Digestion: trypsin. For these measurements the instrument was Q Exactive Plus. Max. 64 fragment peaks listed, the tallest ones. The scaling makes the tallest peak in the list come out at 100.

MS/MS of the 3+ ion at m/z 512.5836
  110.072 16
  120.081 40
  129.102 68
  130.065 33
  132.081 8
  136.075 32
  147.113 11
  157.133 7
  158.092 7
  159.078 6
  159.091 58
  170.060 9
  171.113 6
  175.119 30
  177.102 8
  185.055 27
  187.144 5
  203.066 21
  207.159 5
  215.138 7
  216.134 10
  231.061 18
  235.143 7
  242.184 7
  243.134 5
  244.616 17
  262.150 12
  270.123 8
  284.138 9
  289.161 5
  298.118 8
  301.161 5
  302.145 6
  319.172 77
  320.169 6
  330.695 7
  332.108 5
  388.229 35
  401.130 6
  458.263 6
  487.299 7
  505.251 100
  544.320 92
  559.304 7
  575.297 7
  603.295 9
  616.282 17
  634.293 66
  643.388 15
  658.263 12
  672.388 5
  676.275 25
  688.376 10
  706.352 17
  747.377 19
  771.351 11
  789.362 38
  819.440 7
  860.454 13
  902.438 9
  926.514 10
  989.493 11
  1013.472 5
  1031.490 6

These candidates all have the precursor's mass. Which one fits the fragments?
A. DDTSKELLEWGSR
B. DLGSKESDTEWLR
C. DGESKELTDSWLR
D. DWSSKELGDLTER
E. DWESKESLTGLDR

Candidate A: DDTSKELLEWGSR.

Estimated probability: 0.99
Peak annotations:
505.251,y4
319.172,y3
634.293,y5
159.091,imm W
789.362,b7
175.119,y1
676.275,b6
203.066,a2
747.377,y6
231.061,b2
616.282,y5-H2O
244.616,y4-NH3++
860.454,y7
658.263,b6-H2O
262.150,y2
771.351,b7-H2O
216.134,SK internal
902.438,b8
158.092,y1-NH3
559.304,y9++
215.138,EL-CO internal
458.263,SKEL internal
1031.490,b9
401.130,b4-H2O
302.145,y3-NH3
301.161,y3-H2O
332.108,b3
243.134,EL internal
1013.472,b9-H2O